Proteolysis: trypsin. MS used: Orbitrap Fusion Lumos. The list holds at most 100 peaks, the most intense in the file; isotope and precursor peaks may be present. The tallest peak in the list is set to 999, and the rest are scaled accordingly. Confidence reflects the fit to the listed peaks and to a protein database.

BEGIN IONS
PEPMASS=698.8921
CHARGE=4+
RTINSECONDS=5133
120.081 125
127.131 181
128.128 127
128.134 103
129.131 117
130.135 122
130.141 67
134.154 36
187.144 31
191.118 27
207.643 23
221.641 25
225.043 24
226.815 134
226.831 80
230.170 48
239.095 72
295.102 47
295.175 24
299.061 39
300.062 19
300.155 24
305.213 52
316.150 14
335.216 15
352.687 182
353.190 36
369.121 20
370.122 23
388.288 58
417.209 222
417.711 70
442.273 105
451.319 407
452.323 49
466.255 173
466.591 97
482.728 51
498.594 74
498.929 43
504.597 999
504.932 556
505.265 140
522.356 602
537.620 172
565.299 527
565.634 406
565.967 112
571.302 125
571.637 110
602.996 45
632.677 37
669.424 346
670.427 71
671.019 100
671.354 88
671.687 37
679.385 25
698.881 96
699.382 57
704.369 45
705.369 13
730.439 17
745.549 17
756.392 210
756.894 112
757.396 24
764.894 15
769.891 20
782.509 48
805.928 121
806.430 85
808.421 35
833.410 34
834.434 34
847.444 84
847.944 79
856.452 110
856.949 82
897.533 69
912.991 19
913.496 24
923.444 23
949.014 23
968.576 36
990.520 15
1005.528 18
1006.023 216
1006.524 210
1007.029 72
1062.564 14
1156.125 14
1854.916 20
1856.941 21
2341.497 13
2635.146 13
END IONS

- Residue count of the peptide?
  Residue count: 16.

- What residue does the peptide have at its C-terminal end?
  Lysine [K].

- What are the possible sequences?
  [TMTpro]-HFDEMK[TMTpro]DVTIADLFAK[TMTpro] [99%]

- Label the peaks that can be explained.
  120.08 (immonium F) | 127.13 (reporter ion) | 128.13 (reporter ion) | 128.13 (reporter ion) | 129.13 (reporter ion) | 130.14 (reporter ion) | 130.14 (reporter ion) | 134.15 (reporter ion) | 221.64 (b1^2) | 295.18 (b2^2) | 300.16 (internal IAD) | 305.21 (tag ion) | 316.15 (internal DVT) | 335.22 (y3^2) | 352.69 (b3^2) | 353.19 (b3^2 M+1) | 417.21 (b4^2) | 417.71 (b4^2 M+1) | 442.27 (b1) | 451.32 (y1) | 452.32 (y1 M+1) | 466.26 (b6^3) | 466.59 (b6^3 M+1) | 482.73 (b5^2) | 504.60 (b7^3) | 504.93 (b7^3 M+1) | 505.27 (b7^3 M+2) | 522.36 (y2) | 537.62 (b8^3) | 571.30 (b9^3) | 571.64 (b9^3 M+1) | 632.68 (b11^3) | 669.42 (y3) | 670.43 (y3 M+1) | 671.02 (b12^3) | 671.35 (b12^3 M+1) | 671.69 (b12^3 M+2) | 704.37 (b3) | 705.37 (b3 M+1) | 756.39 (b7^2) | 756.89 (b7^2 M+1) | 757.40 (b7^2 M+2) | 782.51 (y4) | 805.93 (b8^2) | 806.43 (b8^2 M+1) | 808.42 (internal DEMK[TMTpro]) | 833.41 (b4) | 847.44 (b9-H2O^2) | 847.94 (b9-H2O^2 M+1) | 856.45 (b9^2) | 856.95 (b9^2 M+1) | 897.53 (y5) | 912.99 (b10^2) | 913.50 (b10^2 M+1) | 968.58 (y6) | 1006.02 (b12^2) | 1006.52 (b12^2 M+1) | 1007.03 (b12^2 M+2) | 1062.56 (b13^2)

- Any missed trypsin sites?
  1 skipped, after K6.